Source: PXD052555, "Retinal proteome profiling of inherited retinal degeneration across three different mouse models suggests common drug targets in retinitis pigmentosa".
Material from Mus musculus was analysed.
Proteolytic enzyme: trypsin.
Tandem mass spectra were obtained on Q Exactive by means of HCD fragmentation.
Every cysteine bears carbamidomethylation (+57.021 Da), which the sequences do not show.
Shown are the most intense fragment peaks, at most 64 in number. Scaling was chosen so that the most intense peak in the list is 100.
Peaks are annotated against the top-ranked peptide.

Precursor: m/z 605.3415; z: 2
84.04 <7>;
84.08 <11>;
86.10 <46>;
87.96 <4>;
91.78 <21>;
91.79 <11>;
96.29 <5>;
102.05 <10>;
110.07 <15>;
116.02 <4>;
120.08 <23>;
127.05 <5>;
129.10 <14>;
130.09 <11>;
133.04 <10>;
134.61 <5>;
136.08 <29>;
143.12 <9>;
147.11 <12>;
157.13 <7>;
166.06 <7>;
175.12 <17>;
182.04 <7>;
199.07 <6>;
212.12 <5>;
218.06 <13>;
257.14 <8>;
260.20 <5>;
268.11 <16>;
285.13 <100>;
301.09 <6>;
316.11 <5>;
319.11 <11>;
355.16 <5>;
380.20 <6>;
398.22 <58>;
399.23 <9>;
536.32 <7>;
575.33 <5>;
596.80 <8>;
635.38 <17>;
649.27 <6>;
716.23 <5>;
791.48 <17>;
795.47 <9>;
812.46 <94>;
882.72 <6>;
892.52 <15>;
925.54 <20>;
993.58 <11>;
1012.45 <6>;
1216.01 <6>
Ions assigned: immonium E-H2O at 84.04, immonium L/I at 86.10, immonium E at 102.05, immonium H at 110.07, immonium F at 120.08, y(1) at 175.12, a(2) at 257.14, b(2) at 285.13, internal PQE at 355.16, b(3)-H2O at 380.20, b(3) at 398.22, y(7) at 812.46, y(8) at 925.54
Peptide: FHIPQEALVR
Match confidence: strong, 90%
Modified residues: none; Monoisotopic mass: 1208.6666 Da; Intensity explained: 53%; Source protein: Rod cGMP-specific 3',5'-cyclic phosphodiesterase subunit alpha (Pde6a, P27664); Species: Mus musculus; Neutral mass: 1208.668 Da